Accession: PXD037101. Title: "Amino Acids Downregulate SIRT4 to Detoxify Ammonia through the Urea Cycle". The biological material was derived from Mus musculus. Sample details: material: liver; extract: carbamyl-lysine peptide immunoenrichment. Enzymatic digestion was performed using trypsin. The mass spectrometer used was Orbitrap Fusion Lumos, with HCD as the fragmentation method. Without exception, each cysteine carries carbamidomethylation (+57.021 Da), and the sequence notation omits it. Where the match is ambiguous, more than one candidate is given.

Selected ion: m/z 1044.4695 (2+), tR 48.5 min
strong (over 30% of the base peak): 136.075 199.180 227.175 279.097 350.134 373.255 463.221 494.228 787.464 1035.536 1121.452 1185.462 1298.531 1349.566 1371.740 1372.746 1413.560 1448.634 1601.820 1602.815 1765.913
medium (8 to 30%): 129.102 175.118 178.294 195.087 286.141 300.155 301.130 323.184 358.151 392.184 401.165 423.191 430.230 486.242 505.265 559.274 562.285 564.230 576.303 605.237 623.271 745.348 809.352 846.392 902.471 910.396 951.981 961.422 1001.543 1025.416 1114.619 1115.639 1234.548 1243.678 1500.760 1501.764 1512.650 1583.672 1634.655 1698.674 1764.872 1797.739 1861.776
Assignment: LIYDAVDICDTWEAM[+15.9949]EK
Assignment confidence: near certain
Molecular formula: C91H138N20O32S2; Theoretical neutral mass: 2086.9227 Da; Intensity explained: 59%; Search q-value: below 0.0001; Protein: Estradiol 17 beta-dehydrogenase 5 (Akr1c6, P70694); Residues: 137-153; Taxon: Mus musculus; Observed mass: 2086.924 Da
Matched peaks: 199.180 [a2], 350.134 [YDA internal], 1349.566 [y11-CH4SO], 1413.560 [y11], 1185.462 [y9], 227.175 [b2], 494.228 [y4], 1121.452 [y9-CH4SO], 136.075 [immonium Y], 463.221 [IYDA internal], 1298.531 [y10], 1448.634 [y12-CH4SO], 1512.650 [y12], 623.271 [y5], 910.396 [y7], 423.191 [y3], 392.184 [IYD internal], 430.230 [y4-CH4SO], 1234.548 [y10-CH4SO], 559.274 [y5-CH4SO], 809.352 [y6], 286.141 [DAV internal], 576.303 [b5], 745.348 [y6-CH4SO], 961.422 [y8-CH4SO], 1698.674 [y14], 1025.416 [y8], 505.265 [b4], 1861.776 [y15], 1583.672 [y13], 401.165 [DAVD internal], 129.102 [y1-H2O]